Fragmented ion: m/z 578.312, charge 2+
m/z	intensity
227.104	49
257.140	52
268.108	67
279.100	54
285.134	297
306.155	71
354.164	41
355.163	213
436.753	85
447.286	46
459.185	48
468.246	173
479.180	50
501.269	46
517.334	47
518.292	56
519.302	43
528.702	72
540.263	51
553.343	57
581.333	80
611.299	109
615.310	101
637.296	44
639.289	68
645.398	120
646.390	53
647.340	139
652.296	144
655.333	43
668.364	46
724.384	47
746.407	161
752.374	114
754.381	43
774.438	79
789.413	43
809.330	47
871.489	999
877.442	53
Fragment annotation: y5 517.334, y6 645.398, y7 774.438, y8 871.489, b2 285.134, b5 639.289, b6 752.374, a2 257.140, a5 611.299, int PE 227.104, int PEQ 355.163, int PEQL 468.246, int PEQLI 581.333, int PEQLIS 668.364
Sequence: FHPEQLISGK
Confidence: 99%
Alternative assignments: none
Formula: C53H82N14O15
Matched intensity: 59%
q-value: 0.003
Precursor neutral mass: 1154.609 Da
Stretches of unproven order: F1-H2, I7-K10

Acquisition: This sample is of Adineta vaga origin. Sample details: material: whole animal soluble protein extract. The protease here was trypsin. The experiment used timsTOF Pro as its mass spectrometer.